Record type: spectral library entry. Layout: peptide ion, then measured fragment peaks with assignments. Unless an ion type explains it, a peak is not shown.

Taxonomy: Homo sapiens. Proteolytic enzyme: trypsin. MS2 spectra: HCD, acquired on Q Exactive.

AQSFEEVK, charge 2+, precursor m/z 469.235
101.071:55 "imm(Q)"
120.081:209 "imm(F)"
129.102:332 "y1-H2O"
130.086:247 "y1-NH3"
147.113:439 "y1"
183.076:461 "b2-NH3"
200.103:382 "b2"
207.113:109 "SF-CO internal"
235.107:148 "SF internal"
246.181:312 "y2"
259.092:133 "EE internal"
277.118:64 "FE internal"
357.213:121 "y3-H2O"
358.161:53 "EEV internal"
364.150:138 "SFE internal"
375.223:99 "y3"
406.160:78 "FEE internal"
424.711:124 "y7-H2O²⁺"
486.256:59 "y4-H2O"
493.192:255 "SFEE internal"
504.265:164 "y4"
651.334:168 "y5"
738.365:999 "y6"
849.397:276 "y7-NH3"
ID confidence: confident